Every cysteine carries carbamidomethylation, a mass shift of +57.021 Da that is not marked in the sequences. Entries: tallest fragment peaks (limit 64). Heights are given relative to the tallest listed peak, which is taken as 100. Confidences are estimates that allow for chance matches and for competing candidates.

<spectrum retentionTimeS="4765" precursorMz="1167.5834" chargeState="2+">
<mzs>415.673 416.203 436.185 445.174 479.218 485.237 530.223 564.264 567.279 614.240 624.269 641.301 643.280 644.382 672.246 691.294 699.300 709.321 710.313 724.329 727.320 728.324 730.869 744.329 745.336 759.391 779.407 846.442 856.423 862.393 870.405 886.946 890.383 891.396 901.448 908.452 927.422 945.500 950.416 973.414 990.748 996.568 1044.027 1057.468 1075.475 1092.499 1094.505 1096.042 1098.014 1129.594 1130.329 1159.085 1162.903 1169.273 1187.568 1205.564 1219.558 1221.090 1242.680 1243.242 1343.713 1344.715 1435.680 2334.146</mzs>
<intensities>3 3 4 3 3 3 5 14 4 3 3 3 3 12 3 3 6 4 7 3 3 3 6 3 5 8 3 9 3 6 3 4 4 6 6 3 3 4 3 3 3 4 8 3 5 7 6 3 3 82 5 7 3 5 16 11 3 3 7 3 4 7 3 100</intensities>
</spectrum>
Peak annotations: y6 at 644.382, y8 +SD at 846.442, y9 +V at 945.500, y11 +PS at 1129.594, y12 +L at 1242.680, y13 +T at 1343.713, b5 at 564.264, b6 +Y at 727.320, b7 +Y at 890.383, b9 +TT at 1092.499, b10 +L at 1205.564, b6-H2O at 709.321, b8-H2O at 973.414, b10-H2O at 1187.568, a7 at 862.393, parent-NH3(2+) at 1159.085, parent at 2334.146
Best match: TFSLDYYTTLPSVSDPMGVIK
Chance of being right: 90%
Modified residues: none
Chemical formula: C107H164N22O34S
Error: +0.9 ppm
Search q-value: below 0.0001
Source protein: CarboxypepD_reg-like domain-containing protein (SAMN05444388_101465, A0A1M5GLI3)

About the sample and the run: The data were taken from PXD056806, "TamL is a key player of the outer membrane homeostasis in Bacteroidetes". The sample was prepared from Flavobacterium johnsoniae. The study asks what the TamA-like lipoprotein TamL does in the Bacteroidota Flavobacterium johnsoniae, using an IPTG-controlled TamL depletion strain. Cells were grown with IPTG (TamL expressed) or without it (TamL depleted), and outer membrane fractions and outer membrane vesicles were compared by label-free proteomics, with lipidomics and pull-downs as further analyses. Recorded for this sample: medium: CYE medium. Proteolysis was carried out with trypsin. Measurements were performed with timsTOF Pro as the instrument.